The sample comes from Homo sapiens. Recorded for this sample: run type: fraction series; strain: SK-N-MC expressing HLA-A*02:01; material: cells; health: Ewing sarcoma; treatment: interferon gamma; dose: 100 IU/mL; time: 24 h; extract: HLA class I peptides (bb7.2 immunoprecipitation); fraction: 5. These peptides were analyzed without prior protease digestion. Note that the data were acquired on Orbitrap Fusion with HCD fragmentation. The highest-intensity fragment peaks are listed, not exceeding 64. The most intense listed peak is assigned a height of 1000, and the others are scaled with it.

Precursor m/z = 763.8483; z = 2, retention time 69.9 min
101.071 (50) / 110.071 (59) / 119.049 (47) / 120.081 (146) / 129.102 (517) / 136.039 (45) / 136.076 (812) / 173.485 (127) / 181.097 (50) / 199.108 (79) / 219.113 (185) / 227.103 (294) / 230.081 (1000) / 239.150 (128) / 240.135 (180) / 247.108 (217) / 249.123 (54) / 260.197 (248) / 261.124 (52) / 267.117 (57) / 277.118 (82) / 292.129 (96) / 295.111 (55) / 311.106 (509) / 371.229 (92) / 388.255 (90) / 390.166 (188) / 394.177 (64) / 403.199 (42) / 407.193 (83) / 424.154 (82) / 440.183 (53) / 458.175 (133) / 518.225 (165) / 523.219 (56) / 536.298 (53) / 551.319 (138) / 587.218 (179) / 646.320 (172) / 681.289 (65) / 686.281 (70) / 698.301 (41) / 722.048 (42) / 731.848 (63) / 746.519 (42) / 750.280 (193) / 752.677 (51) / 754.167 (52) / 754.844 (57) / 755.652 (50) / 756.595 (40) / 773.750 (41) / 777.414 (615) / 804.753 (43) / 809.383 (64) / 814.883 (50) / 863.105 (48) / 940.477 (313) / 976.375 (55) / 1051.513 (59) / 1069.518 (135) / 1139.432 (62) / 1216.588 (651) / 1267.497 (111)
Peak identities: 136.076 = Y immonium, 1216.588 = y9, 777.414 = y6, 311.106 = b2, 940.477 = y7, 227.103 = PE internal, 260.197 = y2, 247.108 = b2-CH4SO, 750.280 = b5, 390.166 = EYP internal, 587.218 = b4, 646.320 = PEYQK internal, 518.225 = PEYQ internal, 120.081 = F immonium, 551.319 = y4, 1069.518 = y8, 458.175 = b3, 1267.497 = b9, 292.129 = YQ internal, 371.229 = y3-NH3, 388.255 = y3, 424.154 = M(+15.99)FE internal, 277.118 = FE internal, 199.108 = PE-CO internal, 686.281 = b5-CH4SO, 394.177 = b3-CH4SO, 731.848 = precursor-CH4SO 2+, 1139.432 = b8, 1051.513 = y8-H2O, 754.844 = precursor-H2O 2+, 267.117 = M(+15.99)F-CO internal, 523.219 = b4-CH4SO, 295.111 = M(+15.99)F internal, 976.375 = b7, 249.123 = FE-CO internal, 440.183 = FEY internal, 261.124 = YP internal, 101.071 = Q immonium, 698.301 = b10 2+
Best hit: YM(+15.99)FEYPEYQKI (high, 99%)
Molecular formula: C73H99N13O21S | Share of listed intensity explained: 68% | Bond coverage: 8 of 10 | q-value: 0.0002 | From protein: GPI inositol-deacylase (PGAP1, Q75T13) | Taxon: Homo sapiens | Order not fixed by the main ion series: Y1-M2, P6-E7